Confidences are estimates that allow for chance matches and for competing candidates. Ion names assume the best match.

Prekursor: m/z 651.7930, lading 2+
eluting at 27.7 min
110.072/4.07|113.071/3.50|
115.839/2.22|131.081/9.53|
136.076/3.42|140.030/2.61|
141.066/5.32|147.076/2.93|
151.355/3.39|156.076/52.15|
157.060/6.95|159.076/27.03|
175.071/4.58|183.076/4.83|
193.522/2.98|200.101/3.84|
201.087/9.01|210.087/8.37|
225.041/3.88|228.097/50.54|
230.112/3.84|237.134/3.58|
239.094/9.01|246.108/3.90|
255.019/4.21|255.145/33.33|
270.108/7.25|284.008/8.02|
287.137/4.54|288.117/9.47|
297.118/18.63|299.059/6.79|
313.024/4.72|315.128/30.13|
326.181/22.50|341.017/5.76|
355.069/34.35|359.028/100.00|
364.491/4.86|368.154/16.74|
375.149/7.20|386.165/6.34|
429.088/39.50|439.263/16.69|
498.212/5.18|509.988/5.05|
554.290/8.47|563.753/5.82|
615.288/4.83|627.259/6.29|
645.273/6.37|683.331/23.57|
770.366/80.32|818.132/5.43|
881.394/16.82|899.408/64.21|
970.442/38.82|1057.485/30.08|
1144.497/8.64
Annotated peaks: 156.08: y1, 255.15: y2, 326.18: y3, 439.26: y4, 554.29: y5, 683.33: y6, 770.37: y7, 899.41: y8, 970.44: y9, 1057.49: y10, 1144.50: y11, 159.08: b2, 246.11: b3, 237.13: y2-H2O, 881.39: y8-H2O, 563.75: y11-H2O^2, 141.07: b2-H2O, 228.10: b3-H2O, 315.13: b4-H2O, 386.17: b5-H2O, 131.08: a2, 147.08: internal SS-CO, 157.06: internal SS-H2O, 175.07: internal SS, 183.08: internal AE-H2O, 201.09: internal AE, 270.11: internal SAE-H2O, 288.12: internal SAE, 375.15: internal SSAE, 110.07: Imm-H
Candidate: ASSSAESEDLAVH
Estimated confidence: almost certain, 99%
Mods: none | Elemental formula: C52H83N15O24 | Calculated monoisotopic mass: 1301.5735 Da | Explained intensity: 64% | Species: Homo sapiens | Observed mass: 1301.571 Da | Stretches of unproven order: A1-S2

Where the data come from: The sample analysed here came from Homo sapiens. Fragmentation = HCD.